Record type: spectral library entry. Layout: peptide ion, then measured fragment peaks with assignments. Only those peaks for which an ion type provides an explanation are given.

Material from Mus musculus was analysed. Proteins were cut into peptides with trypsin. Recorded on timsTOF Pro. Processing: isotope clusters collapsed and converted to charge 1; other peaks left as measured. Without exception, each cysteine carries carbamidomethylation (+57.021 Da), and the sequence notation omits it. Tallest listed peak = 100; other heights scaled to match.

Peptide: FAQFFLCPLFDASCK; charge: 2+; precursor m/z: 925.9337
307.144 / 14.6 y2
347.169 / 38.5 b3
394.174 / 20.9 y3
465.205 / 21.9 y4
494.234 / 42.9 b4
580.235 / 36.1 y5
613.309 / 27.1 a5
641.304 / 18.9 b5
727.304 / 56.0 y6
1097.471 / 100.0 y9
1210.555 / 25.3 y10
Confidence: confident, 98%

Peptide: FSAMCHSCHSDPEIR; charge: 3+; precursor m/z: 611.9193
288.130 / 23.6 b3-18
559.703 / 20.1 b9^2
619.266 / 27.0 y10^2
651.732 / 19.6 b11-18^2
690.774 / 18.2 y11-17^2
716.351 / 42.2 y6
734.268 / 19.6 b6
755.797 / 23.5 y12-18^2
764.812 / 20.1 y12^2
791.313 / 23.8 y13-18^2
843.855 / 22.5 y14^2
1013.445 / 9.5 y8
1100.476 / 30.5 y9
1599.650 / 100.0 y13
Confidence: confident, 99%